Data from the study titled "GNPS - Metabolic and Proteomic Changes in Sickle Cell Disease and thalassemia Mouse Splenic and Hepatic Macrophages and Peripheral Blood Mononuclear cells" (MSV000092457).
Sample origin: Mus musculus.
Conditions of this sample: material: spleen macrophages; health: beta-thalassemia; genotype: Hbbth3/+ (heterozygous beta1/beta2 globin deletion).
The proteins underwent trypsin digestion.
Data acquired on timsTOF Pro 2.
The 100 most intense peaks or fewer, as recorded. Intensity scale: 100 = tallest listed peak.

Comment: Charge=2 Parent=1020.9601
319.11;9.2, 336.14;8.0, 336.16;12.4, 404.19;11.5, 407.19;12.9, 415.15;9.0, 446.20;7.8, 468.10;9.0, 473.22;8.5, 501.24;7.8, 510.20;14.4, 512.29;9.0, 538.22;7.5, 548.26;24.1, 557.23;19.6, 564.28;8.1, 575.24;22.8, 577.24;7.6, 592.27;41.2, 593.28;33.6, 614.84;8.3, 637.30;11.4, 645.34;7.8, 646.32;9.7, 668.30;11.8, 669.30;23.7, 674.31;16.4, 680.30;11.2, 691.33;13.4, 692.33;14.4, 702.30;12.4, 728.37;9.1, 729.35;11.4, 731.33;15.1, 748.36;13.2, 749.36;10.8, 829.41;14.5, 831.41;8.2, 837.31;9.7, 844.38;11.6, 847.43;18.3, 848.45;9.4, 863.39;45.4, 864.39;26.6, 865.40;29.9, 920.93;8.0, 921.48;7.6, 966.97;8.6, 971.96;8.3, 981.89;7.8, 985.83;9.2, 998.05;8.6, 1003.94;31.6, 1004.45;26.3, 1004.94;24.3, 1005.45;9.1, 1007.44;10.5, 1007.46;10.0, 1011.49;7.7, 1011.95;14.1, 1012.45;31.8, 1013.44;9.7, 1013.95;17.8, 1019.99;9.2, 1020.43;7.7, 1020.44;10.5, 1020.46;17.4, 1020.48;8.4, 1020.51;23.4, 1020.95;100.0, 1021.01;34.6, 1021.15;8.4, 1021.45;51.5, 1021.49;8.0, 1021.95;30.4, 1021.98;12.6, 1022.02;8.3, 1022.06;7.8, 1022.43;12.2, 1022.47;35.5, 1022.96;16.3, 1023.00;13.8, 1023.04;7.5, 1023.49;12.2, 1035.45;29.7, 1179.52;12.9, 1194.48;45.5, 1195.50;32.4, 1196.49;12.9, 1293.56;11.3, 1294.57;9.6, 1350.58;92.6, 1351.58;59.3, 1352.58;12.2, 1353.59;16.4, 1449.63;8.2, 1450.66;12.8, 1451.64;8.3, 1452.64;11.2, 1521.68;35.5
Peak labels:
336.16,b3
404.19,FANA internal
407.19,b4
564.28,a6
575.24,b6-NH3
592.27,b6
674.31,b7-NH3
691.33,b7
731.33,b8-NH3
748.36,b8
749.36,b8 isotope
829.41,b9-H2O
844.38,y17-H2O++
847.43,b9
863.39,y8
864.39,y8 isotope
1007.46,b10
1011.95,prec-H2O++
1012.45,prec-NH3++
1020.95,prec++
1021.45,prec++ isotope
1021.95,prec++ 2nd isotope
1194.48,y11
1195.50,y11 isotope
1293.56,y12
1294.57,y12 isotope
1350.58,y13
1351.58,y13 isotope
1352.58,y13 2nd isotope
1353.59,y13 3rd isotope
1449.63,y14
Shortlist: {"TSFANAVGVC(+57.02)GNPSGLC(+57.02)SDK": "almost certain, 99%"}
Modified residues: carbamidomethylation on C10 and carbamidomethylation on C17
Matched intensity: 47%
Cleavages seen: 8 of 19
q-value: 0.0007
Precursor neutral mass: 2039.906 Da
Stretches of unproven order: T1-F3, N5-A6, G11-N12, P13-K20